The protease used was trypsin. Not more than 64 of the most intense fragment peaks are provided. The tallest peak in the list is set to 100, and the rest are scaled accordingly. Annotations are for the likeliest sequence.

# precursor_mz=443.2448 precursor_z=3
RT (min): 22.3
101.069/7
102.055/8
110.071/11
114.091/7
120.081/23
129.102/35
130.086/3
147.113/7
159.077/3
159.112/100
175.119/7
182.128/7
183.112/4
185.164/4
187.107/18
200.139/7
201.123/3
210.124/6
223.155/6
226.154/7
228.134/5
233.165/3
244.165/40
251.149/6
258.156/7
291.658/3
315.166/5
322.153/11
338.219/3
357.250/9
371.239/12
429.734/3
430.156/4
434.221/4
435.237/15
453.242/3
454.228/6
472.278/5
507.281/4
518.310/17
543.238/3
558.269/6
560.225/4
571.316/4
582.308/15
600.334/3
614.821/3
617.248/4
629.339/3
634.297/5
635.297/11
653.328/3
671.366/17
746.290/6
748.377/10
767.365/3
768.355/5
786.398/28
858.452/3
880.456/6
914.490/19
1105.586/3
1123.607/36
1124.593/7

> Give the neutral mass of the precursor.
1326.713 Da = 3 × (m/z − 1.00728).

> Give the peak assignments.
129.102 is y1-H2O+; 130.086 is y1-NH3+; 147.113 is y1+; 159.112 is a2+; 187.107 is b2+; 200.139 is internal VQ-CO; 226.154 is y2-H2O+; 228.134 is internal VQ; 244.165 is y2+; 315.166 is b3+; 357.250 is y3+; 430.156 is internal N(+0.98)AQD; 454.228 is internal QDLP; 472.278 is y4+; 507.281 is y9++; 571.316 is y10++; 582.308 is b11-H2O++; 600.334 is y5+; 671.366 is y6+; 786.398 is y7+; 914.490 is y8+; 1123.607 is y10-H2O+; 1124.593 is y10-NH3+

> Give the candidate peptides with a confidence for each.
SVQVKN(+0.98)AQDLPK, probability 99%

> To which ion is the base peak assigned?
For m/z 159.112, the assignment is a2+: the first 2 residues (SV), charge 1+, minus CO.

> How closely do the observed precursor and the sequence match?
From the calculated m/z, 443.2454, an error of -1.3 ppm follows.

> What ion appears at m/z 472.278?
At m/z 472.278 the ion is y4+, which denotes the last 4 residues (DLPK), charge 1+.

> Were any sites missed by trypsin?
Number missed: 1, directly after K5.